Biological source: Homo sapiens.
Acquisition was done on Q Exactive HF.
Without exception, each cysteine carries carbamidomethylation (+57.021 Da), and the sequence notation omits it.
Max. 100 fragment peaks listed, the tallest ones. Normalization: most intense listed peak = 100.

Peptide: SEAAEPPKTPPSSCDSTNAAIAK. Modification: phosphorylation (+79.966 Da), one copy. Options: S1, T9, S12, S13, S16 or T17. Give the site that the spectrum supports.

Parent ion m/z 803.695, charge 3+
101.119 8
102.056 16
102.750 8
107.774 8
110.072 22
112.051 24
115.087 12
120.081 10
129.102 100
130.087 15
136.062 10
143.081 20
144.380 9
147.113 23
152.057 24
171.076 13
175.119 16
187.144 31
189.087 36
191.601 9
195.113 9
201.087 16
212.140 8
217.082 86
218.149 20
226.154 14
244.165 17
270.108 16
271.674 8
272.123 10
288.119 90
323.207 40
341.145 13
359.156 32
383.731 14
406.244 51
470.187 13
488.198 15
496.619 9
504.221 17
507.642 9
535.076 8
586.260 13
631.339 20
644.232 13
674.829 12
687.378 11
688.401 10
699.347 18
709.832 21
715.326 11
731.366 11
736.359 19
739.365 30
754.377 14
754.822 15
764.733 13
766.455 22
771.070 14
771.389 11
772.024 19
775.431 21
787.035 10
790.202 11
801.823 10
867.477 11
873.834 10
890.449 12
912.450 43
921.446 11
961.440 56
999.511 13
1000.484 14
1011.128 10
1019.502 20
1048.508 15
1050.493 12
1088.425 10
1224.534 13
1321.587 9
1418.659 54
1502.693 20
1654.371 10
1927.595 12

Site assignment: T9 (SEAAEPPKT[+79.9663]PPSSCDSTNAAIAK). The modification must be on T9, not on S12, to fit y14^2 at 709.832 and y14 at 1418.659. ion(s): y14^2 at 709.832 and y14 at 1418.659 | fits: T9 | does not fit: S13. y14^2 at 709.832, y8 at 775.431 and y14 at 1418.659 can be matched with the modification on T9, but not with it on S16.

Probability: 99%
Assignments:
  147.11 y1
  218.15 y2
  688.40 y7
  775.43 y8
  890.45 y9
  1050.49 y10
  1418.66 y14
  709.83 y14^2
  961.44 y18^2
  217.08 b2
  288.12 b3
  359.16 b4
  488.20 b5
  129.10 y1-18
  130.09 y1-17
  912.45 y18-98^2
  270.11 b3-18
  341.15 b4-18
  470.19 b5-18
  189.09 a2
  272.12 internal EAA
  323.21 internal PPK
  504.22 internal PPKT[+79.9663]
  644.23 internal PPSSCD
  102.06 imm(E)